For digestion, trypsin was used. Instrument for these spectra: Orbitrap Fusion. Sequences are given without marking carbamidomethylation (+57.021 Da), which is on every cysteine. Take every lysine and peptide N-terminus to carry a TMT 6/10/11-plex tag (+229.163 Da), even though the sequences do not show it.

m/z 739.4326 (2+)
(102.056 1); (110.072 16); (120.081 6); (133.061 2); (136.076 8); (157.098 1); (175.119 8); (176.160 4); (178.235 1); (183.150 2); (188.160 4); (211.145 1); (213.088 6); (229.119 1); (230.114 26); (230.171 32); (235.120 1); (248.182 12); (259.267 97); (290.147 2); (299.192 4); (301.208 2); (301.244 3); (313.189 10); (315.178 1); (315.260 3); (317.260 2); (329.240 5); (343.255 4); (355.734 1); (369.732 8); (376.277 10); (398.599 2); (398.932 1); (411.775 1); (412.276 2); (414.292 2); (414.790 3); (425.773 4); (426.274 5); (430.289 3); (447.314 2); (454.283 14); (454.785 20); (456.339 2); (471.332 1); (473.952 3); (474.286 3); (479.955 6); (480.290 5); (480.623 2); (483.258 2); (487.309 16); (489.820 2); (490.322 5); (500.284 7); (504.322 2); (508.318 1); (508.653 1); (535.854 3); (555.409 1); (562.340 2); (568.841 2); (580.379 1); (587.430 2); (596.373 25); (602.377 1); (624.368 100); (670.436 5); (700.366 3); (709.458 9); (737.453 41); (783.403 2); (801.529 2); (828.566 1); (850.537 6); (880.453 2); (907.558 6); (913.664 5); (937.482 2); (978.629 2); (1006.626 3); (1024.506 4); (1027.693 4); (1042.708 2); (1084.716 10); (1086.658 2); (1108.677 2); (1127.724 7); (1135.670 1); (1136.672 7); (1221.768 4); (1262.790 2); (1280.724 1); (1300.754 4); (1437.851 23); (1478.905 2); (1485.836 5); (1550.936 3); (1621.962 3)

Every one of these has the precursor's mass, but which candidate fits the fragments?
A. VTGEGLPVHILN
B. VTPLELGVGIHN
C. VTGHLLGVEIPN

C
Tally of matched b and y ions: 4 for A, 3 for B and 13 for C.

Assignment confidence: high
Fragment annotation: 133.061 y1+; 230.114 y2+; 329.240 b1+; 430.289 b2+; 487.309 b3+; 624.368 b4+; 737.453 b5+; 850.537 b6+; 425.773 b6++; 907.558 b7+; 454.283 b7++; 1006.626 b8+; 1135.670 b9+; 213.088 y2-NH3+; 412.276 b2-H2O+; 301.244 a1+; 596.373 a4+; 709.458 a5+; 978.629 a8+; 102.056 imm. E; 110.072 imm. H; 230.171 whole tag